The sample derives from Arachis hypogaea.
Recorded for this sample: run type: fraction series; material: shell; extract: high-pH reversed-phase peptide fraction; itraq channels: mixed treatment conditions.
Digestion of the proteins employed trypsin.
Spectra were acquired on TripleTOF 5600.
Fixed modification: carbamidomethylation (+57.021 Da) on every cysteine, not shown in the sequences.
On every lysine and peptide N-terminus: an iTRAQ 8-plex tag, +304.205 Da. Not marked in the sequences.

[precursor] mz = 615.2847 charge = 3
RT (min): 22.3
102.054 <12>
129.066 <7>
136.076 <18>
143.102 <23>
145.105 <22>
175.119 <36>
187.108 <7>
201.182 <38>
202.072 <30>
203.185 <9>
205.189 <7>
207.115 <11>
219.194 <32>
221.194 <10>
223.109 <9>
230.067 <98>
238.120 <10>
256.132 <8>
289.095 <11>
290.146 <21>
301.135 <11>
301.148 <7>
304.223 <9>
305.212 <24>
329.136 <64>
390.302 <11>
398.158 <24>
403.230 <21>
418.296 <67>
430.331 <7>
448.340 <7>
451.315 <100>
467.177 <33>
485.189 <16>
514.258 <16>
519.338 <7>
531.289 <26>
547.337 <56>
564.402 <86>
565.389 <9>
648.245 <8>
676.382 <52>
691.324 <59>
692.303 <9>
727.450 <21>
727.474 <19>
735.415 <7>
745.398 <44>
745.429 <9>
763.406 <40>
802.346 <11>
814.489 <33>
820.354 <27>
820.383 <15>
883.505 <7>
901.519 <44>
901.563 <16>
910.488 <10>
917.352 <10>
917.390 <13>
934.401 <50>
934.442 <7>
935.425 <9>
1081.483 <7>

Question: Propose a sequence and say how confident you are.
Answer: LEESFNECQLDR, very high, 99%

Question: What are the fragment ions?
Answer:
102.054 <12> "E immonium"
129.066 <7> "none"
136.076 <18> "none"
143.102 <23> "none"
145.105 <22> "none"
175.119 <36> "y(1)"
187.108 <7> "none"
201.182 <38> "none"
202.072 <30> "none"
203.185 <9> "none"
205.189 <7> "none"
207.115 <11> "none"
219.194 <32> "none"
221.194 <10> "none"
223.109 <9> "none"
230.067 <98> "none"
238.120 <10> "none"
256.132 <8> "none"
289.095 <11> "none"
290.146 <21> "y(2)"
301.135 <11> "none"
301.148 <7> "none"
304.223 <9> "none"
305.212 <24> "whole tag"
329.136 <64> "none"
390.302 <11> "a(1)"
398.158 <24> "none"
403.230 <21> "y(3)"
418.296 <67> "b(1)"
430.331 <7> "none"
448.340 <7> "none"
451.315 <100> "none"
467.177 <33> "none"
485.189 <16> "none"
514.258 <16> "y(4)-NH3"
519.338 <7> "a(2)"
531.289 <26> "y(4)"
547.337 <56> "b(2)"
564.402 <86> "none"
565.389 <9> "none"
648.245 <8> "none"
676.382 <52> "b(3)"
691.324 <59> "y(5)"
692.303 <9> "none"
727.450 <21> "none"
727.474 <19> "none"
735.415 <7> "a(4)"
745.398 <44> "b(4)-H2O"
745.429 <9> "none"
763.406 <40> "b(4)"
802.346 <11> "y(6)-H2O"
814.489 <33> "none"
820.354 <27> "y(6)"
820.383 <15> "none"
883.505 <7> "none"
901.519 <44> "none"
901.563 <16> "none"
910.488 <10> "b(5)"
917.352 <10> "none"
917.390 <13> "y(7)-NH3"
934.401 <50> "y(7)"
934.442 <7> "none"
935.425 <9> "none"
1081.483 <7> "y(8)"

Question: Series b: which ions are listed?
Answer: b1, b2, b3, b4 and b5.